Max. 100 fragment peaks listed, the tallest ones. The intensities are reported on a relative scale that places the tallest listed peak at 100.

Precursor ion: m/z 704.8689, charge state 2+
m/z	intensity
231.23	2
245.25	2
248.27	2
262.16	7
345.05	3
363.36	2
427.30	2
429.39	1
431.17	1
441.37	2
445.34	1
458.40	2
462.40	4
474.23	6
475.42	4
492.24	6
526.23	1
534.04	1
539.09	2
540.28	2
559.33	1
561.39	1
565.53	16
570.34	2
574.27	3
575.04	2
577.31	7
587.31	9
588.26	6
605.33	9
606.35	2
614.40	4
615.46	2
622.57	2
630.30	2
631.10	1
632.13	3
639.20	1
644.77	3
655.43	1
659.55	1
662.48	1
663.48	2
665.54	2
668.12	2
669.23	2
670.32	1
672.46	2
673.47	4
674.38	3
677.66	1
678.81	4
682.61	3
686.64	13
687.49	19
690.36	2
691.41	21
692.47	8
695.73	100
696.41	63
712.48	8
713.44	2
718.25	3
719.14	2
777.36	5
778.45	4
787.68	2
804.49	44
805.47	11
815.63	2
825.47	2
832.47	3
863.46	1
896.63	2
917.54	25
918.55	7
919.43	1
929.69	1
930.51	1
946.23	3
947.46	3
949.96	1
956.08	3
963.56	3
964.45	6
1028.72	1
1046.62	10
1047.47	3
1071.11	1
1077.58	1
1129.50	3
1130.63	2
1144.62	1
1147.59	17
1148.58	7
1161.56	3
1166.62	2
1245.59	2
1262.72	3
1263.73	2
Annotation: 248.27 [y2+], 262.16 [b2+], 462.40 [y4+], 474.23 [b4-H2O+], 492.24 [b4+], 565.53 [y10-H2O++], 587.31 [b5-H2O+], 605.33 [b5+], 606.35 [b5+ M+1], 673.47 [y6-H2O+], 691.41 [y6+], 692.47 [y6+ M+1], 695.73 [parent-H2O++], 804.49 [y7+], 805.47 [y7+ M+1], 832.47 [b7+], 917.54 [y8+], 918.55 [y8+ M+1], 947.46 [b8+], 1046.62 [y9+], 1047.47 [y9+ M+1], 1147.59 [y10+], 1148.58 [y10+ M+1], 1161.56 [b10+], 1262.72 [b11+], 1263.73 [b11+ M+1]
Leading candidate: FNTEIINDTITK - confident
Mods: none
Molecular formula: C62H101N15O22
Theoretical neutral mass: 1407.7246 Da
Precursor mass error: -0.9 ppm
Explained intensity: 56%
Backbone bonds with an ion: 9 of 11
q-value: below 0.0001

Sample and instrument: The study's record names Bathymodiolus thermophilus and Bathymodiolus azoricus. Sample details: material: gill tissue. Proteins were subjected to digestion with trypsin. MS2 resolution: low (0.5 m/z tolerance).